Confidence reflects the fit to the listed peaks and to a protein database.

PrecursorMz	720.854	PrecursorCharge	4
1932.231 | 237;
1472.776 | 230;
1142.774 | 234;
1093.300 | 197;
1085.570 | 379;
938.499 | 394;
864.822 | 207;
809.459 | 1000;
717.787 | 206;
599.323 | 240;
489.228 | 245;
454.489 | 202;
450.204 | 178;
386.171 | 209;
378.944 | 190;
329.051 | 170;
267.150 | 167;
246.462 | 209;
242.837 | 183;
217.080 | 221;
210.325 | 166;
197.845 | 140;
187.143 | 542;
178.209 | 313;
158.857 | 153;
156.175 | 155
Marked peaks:
m/z 809.459: y7
m/z 187.143: a2
m/z 938.499: y8
m/z 1085.570: y9
m/z 599.323: y5
Sequences that fit: {"TISEVLDMSIEEATEFFEPISSIHR": "low"}
Measured neutral mass: 2879.387 Da

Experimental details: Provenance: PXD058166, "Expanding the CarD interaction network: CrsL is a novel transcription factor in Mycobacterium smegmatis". The sample originates from Mycolicibacterium smegmatis. Sample conditions: material: cells; genotype: CarD-FLAG; treatment: anhydrotetracycline induction; dose: 1 ng/mL anhydrotetracycline; time: exponential phase (6 h); medium: Middlebrook 7H9 with 0.2% glycerol and 0.05% Tween 80; extract: anti-FLAG immunoprecipitation eluate. The protein sample was treated with trypsin for digestion. The measurements used Orbitrap Fusion Lumos as the mass spectrometer and HCD for fragmentation.